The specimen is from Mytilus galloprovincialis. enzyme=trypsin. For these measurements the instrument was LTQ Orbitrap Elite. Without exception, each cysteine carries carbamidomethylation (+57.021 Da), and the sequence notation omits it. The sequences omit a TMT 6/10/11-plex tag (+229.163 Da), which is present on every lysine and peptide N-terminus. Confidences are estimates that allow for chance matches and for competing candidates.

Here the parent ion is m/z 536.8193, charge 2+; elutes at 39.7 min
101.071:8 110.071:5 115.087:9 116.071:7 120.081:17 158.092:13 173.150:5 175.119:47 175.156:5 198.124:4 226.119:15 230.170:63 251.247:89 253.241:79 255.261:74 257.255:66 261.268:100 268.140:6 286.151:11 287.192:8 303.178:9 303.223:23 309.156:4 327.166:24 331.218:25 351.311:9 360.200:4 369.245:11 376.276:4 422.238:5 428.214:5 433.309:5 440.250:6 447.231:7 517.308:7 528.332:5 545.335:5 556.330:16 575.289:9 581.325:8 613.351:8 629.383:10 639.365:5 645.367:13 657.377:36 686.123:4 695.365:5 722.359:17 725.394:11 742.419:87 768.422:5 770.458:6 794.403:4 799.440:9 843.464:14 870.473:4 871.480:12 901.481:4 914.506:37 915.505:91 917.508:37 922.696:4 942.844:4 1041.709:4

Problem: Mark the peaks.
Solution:
- 175.119: y(1) +R
- 303.178: y(2) +Q
- 517.308: y(4) +TI
- 645.367: y(5) +Q
- 742.419: y(6) +P
- 331.218: b(1) +T
- 556.330: b(3) +PQ
- 657.377: b(4) +T
- 770.458: b(5) +I
- 158.092: y(1)-NH3
- 286.151: y(2)-NH3
- 725.394: y(6)-NH3
- 639.365: b(4)-H2O
- 303.223: a(1)
- 528.332: a(3)
- 629.383: a(4)
- 309.156: PQT-H2O internal
- 327.166: PQT internal
- 440.250: PQTI internal
- 101.071: immonium Q
- 230.170: whole tag

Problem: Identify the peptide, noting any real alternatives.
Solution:
#1 TPQTIQR - high

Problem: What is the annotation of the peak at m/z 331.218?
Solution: m/z 331.218 is labelled b(1), which refers to the first residue (T), charge 1+.